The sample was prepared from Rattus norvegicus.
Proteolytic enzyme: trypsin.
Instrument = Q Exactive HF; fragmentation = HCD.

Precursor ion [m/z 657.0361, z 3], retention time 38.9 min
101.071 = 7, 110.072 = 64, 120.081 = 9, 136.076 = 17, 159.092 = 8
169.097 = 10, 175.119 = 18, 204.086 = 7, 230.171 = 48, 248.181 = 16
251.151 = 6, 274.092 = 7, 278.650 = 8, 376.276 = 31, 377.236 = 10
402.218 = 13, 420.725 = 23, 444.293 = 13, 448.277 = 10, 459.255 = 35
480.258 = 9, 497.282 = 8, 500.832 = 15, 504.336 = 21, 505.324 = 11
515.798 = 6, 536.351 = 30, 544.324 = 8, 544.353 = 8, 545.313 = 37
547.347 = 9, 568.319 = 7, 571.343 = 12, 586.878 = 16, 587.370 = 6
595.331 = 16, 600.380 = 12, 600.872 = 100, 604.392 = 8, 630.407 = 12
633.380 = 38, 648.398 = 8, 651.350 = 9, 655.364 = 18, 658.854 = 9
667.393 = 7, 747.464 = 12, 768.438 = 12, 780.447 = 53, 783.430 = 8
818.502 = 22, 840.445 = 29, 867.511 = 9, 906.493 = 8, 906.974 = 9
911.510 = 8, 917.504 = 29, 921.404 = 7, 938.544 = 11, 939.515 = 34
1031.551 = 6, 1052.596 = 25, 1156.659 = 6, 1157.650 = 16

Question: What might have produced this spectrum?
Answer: (+229.16)-GDGPVQGVIHFEQK(+229.16)
Probability correct: 99%
Other contenders: none

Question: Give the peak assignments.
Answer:
110.072	imm H
780.447	y4
230.171	intact tag
633.380	y3
459.255	y5²⁺
939.515	b8
376.276	y1
917.504	y5
840.445	b7
1052.596	b9
504.336	y2
655.364	b5
595.331	b10²⁺
402.218	b2
120.081	imm F
783.430	b6
911.510	a8
101.071	imm Q
515.798	y6²⁺

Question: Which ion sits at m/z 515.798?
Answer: m/z 515.798 is assigned as y6²⁺, that is, the last 6 residues (IHFEQK), charge 2+.

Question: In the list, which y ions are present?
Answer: y1, y2, y3, y4, y5 and y6.

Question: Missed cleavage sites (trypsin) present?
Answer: Count: 0.